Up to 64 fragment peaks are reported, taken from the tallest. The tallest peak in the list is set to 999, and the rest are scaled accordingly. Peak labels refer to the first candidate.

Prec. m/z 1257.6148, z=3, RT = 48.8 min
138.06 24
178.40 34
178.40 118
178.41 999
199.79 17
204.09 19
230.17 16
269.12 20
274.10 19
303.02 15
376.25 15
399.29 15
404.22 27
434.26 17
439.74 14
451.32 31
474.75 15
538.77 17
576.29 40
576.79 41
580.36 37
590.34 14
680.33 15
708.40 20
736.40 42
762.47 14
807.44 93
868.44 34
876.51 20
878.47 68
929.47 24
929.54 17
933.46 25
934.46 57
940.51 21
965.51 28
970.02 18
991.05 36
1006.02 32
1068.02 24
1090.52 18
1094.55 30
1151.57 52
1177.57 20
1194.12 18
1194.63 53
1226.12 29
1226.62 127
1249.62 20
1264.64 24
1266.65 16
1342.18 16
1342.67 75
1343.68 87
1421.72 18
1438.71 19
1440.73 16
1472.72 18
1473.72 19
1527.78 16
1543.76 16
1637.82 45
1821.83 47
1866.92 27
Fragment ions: b1 (376.25); y7 (680.33); a4 (708.40); b4 (736.40); b5 (807.44); b6 (878.47); y18++ (933.46); b7 (965.51); b8 (1094.55); b9 (1151.57); y13 (1342.67); y13 isotope (1343.68); b12 (1438.71); b14 (1637.82)
Call: [TMTpro]-AC[Carbamidomethyl]SLAASEGLSSAQPNGPPEAEPRPPQSPASTASF (prob. 0.90)
Elemental formula: C154[13C]7H253N43[15N]2O57S
Calculated monoisotopic mass: 3769.8178 Da
Precursor mass error: +1.3 ppm
Bonds covered: 12 of 34
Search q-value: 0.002
Source protein: NHS-like protein 3 (NHSL3, Q9P206)
Species: Homo sapiens
Neutral mass: 3769.823 Da
Order taken from the database: C2-L4, L10-S12, A13-Q14, P15-G17, P18-E22, P23-S28, P29-F35

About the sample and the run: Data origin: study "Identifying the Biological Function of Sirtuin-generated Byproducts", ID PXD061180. The origin of the sample is Homo sapiens. Digestion of the proteins employed trypsin. Acquired on Orbitrap Fusion Lumos with HCD.